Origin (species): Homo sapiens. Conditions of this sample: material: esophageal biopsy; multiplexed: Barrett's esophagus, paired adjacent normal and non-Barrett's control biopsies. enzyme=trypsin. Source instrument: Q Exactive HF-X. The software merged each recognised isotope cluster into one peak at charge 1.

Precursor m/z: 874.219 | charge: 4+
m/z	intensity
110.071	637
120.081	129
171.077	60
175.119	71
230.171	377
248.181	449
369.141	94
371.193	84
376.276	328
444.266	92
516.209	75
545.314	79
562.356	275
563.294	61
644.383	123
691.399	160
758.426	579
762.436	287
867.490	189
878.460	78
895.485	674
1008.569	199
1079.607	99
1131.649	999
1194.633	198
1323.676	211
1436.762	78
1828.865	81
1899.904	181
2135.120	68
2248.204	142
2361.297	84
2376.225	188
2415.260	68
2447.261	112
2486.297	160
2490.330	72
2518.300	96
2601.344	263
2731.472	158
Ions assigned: 175.119 = y1 +R, 563.294 = y5, 1131.649 = y8 +PNK(tmt), 2135.120 = y15, 2361.297 = y17 +IL, 2490.330 = y18 +E, 2731.472 = y20 +LQ, 2248.204 = b18, 2601.344 = y19-NH3, 371.193 = int. LQE, 120.081 = immonium F, 230.171 = tag ion
Match: QSTSFLVLQEILESEEK(tmt)GDPNK(tmt)PSGFR - 0.90
Modifications: a TMT 6/10/11-plex tag on K17 and a TMT 6/10/11-plex tag on K22
Calculated monoisotopic mass: 3492.8506 Da
Explained intensity: 30%
Cleavages seen: 8 of 26
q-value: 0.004
Organism: Homo sapiens
Precursor neutral mass: 3492.847 Da